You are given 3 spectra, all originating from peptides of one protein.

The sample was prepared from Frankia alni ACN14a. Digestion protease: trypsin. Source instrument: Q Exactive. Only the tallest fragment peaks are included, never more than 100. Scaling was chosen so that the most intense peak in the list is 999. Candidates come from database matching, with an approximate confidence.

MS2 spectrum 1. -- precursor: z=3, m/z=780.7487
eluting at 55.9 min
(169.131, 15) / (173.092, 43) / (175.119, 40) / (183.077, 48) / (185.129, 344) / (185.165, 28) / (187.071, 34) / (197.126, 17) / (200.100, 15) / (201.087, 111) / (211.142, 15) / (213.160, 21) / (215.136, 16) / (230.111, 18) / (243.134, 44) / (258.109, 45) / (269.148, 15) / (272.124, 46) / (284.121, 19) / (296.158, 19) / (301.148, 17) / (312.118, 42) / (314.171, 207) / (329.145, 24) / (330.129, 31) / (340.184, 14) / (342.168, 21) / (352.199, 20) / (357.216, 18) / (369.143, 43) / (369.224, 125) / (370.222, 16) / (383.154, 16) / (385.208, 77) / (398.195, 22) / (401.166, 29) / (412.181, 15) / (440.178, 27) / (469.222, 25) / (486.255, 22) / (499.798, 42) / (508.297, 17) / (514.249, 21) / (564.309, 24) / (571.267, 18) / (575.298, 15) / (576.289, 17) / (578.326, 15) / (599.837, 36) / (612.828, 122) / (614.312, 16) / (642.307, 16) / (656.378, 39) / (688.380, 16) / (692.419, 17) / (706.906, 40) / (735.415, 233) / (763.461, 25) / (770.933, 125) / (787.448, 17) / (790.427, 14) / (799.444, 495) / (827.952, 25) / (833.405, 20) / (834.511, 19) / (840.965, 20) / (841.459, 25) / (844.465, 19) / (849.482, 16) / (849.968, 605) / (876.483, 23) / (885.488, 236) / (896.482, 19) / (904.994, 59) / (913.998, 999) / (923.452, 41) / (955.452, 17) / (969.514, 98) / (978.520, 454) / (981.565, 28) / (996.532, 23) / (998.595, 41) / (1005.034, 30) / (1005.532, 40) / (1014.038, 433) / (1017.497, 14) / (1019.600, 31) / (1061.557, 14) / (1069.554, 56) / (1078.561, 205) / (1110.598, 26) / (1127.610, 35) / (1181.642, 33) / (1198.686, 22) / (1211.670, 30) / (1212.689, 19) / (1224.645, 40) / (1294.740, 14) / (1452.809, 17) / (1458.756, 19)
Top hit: ALEAEGATGAGTLAEFAAALRPPR
Certainty: high
Explained peaks: 173.092 = int AT; 175.119 = y1; 183.077 = int EA-H2O; 185.129 = b2; 187.071 = int EG; 201.087 = int EA; 230.111 = int GAT; 243.134 = int LE; 258.109 = int AEG; 296.158 = b3-H2O; 301.148 = int ATGA; 312.118 = int EAE-H2O; 314.171 = b3; 329.145 = int AEGA; 330.129 = int EAE; 352.199 = y3-NH3; 357.216 = a4; 369.224 = y3; 385.208 = b4; 486.255 = a5; 499.798 = y9²⁺; 508.297 = y4-NH3; 514.249 = b5; 571.267 = b6; 599.837 = y11²⁺; 614.312 = a7; 642.307 = b7; 656.378 = y12²⁺; 692.419 = y6-NH3; 706.906 = y13²⁺; 735.415 = y14²⁺; 763.461 = y7-NH3; 770.933 = y15²⁺; 799.444 = y16²⁺; 840.965 = y17-H2O²⁺; 841.459 = y17-NH3²⁺; 849.968 = y17²⁺; 876.483 = y18-H2O²⁺; 885.488 = y18²⁺; 904.994 = y19-H2O²⁺; 913.998 = y19²⁺; 969.514 = y20-H2O²⁺; 978.520 = y20²⁺; 981.565 = y9-NH3; 998.595 = y9; 1005.034 = y21-H2O²⁺; 1005.532 = y21-NH3²⁺; 1014.038 = y21²⁺; 1069.554 = y22-H2O²⁺; 1078.561 = y22²⁺; 1110.598 = y10-NH3; 1181.642 = y11-NH3; 1452.809 = y14-NH3

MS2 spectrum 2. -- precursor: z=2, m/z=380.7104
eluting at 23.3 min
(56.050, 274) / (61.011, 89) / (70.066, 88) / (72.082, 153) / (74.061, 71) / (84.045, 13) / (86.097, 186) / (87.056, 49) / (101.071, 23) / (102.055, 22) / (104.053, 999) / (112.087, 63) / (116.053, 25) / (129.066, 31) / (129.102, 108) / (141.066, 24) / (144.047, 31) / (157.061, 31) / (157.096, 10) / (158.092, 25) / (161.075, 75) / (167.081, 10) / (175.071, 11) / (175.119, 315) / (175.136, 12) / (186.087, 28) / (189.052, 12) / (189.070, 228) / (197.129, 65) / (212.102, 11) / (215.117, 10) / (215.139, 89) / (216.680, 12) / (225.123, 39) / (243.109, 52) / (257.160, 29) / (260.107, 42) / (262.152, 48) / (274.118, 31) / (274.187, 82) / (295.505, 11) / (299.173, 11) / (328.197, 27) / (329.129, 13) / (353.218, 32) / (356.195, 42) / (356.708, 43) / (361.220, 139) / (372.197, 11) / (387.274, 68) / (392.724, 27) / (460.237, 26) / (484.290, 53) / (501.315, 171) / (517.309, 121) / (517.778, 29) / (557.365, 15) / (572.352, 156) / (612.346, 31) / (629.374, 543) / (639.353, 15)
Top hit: MGANLVR
Certainty: high
Explained peaks: 72.082 = immonium V; 86.097 = immonium L/I; 87.056 = immonium N; 101.071 = int GA-CO; 104.053 = immonium M; 112.087 = immonium R-NH3; 129.066 = int GA; 158.092 = y1-NH3; 161.075 = a2; 175.119 = y1; 186.087 = int AN; 189.070 = b2; 243.109 = int GAN; 257.160 = y2-NH3; 260.107 = b3; 274.187 = y2; 299.173 = int ANL; 356.195 = int GANL; 372.197 = parent-NH3²⁺; 387.274 = y3; 484.290 = y4-NH3; 501.315 = y4; 572.352 = y5; 612.346 = y6-NH3; 629.374 = y6

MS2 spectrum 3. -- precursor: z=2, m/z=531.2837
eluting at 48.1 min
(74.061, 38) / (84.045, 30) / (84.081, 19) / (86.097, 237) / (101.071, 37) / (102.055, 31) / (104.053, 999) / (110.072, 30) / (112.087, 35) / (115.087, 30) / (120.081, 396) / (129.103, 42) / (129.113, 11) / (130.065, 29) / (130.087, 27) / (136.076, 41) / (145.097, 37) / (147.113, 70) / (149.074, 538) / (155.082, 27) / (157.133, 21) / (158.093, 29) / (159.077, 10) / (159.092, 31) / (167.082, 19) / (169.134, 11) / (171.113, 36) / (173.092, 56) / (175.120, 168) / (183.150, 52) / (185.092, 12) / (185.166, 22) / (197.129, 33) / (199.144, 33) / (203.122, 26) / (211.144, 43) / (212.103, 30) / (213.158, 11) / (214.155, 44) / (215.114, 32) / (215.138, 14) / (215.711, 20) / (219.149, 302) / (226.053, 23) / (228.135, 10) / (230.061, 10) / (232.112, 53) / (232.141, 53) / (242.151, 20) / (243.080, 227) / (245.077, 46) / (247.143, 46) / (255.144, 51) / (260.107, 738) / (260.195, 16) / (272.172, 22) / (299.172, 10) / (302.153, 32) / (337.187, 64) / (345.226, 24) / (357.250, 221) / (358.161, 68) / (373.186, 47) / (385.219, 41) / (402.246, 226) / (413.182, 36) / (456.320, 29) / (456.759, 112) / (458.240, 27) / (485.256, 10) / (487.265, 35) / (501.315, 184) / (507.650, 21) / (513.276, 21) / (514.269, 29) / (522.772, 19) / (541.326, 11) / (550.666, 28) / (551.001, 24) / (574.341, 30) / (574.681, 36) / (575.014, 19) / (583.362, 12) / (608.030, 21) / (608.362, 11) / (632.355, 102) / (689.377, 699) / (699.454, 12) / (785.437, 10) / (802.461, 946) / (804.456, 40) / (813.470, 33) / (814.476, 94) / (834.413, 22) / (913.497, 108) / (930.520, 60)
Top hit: MQLGMVGLGR
Certainty: high
Explained peaks: 84.045 = immonium Q-NH3; 86.097 = immonium L/I; 101.071 = immonium Q; 104.053 = immonium M; 112.087 = immonium R-NH3; 129.113 = immonium R; 158.093 = y1-NH3; 171.113 = int LG; 175.120 = y1; 214.155 = int QL-CO; 215.114 = y2-NH3; 228.135 = int GLG; 232.112 = a2; 232.141 = y2; 242.151 = int QL; 243.080 = b2-NH3; 260.107 = b2; 299.172 = int QLG; 302.153 = int LGM; 345.226 = y3; 385.219 = y4-NH3; 402.246 = y4; 413.182 = b4-NH3; 501.315 = y5; 522.772 = parent-NH3²⁺; 632.355 = y6; 689.377 = y7; 785.437 = y8-NH3; 802.461 = y8; 913.497 = y9-NH3; 930.520 = y9

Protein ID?
6-phosphogluconate dehydrogenase (gnd, Q0RQF3).

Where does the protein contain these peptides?
MQLGMVGLGR (1-10), MGANLVR (11-17), ALEAEGATGAGTLAEFAAALRPPR (38-61).

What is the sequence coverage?
12%, that is 41 of 341 residues.